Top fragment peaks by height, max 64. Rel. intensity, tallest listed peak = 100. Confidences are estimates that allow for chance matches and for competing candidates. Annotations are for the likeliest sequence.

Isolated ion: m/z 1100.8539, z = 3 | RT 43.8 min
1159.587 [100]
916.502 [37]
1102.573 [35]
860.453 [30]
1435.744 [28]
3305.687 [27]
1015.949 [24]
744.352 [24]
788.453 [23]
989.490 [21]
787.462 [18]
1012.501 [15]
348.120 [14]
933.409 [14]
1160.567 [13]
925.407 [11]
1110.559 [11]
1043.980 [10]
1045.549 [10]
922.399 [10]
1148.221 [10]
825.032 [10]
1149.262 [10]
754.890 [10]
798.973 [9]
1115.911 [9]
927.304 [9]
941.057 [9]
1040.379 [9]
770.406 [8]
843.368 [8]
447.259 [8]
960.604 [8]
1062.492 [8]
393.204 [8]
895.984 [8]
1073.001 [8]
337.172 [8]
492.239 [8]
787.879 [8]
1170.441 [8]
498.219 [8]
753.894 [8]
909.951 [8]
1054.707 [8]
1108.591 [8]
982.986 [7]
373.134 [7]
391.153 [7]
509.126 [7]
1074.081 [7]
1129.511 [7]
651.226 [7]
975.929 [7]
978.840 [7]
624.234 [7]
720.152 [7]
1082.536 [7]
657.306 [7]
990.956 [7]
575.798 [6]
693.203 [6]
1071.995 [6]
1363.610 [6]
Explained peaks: y11 = 1159.587 | y8 = 916.502 | b10 = 1102.573 | b8 = 860.453 | y13 = 1435.744 | b7-NH3 = 744.352 | b9 = 989.490 | y7 = 787.462 | y9 = 1045.549 | b4 = 447.259 | y14²⁺ = 753.894 | int GGEE = 373.134
Potential peptides: {"AYLVENAVELDDDAM[Oxidation]EAYLGGEEPSIETIK": "very likely"}
Molecular formula: C143H222N32O55S
Error: +3.6 ppm
Share of listed intensity explained: 40%
Cleavages seen: 10 of 29
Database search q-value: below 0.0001
From protein: Elongation factor G (fusA, B8H414)
Protein's organism: Caulobacter vibrioides
Observed mass: 3299.540 Da
Stretches of unproven order: A1-V4, E5-V8, D11-E16, Y18-L19, P24-K30

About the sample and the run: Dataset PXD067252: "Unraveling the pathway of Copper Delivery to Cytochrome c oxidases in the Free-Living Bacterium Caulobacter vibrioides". Biological source: Caulobacter vibrioides NA1000. Experimental condition: strain: NA1000; material: whole cells. Peptides were generated by digestion with trypsin. MS used: timsTOF Pro.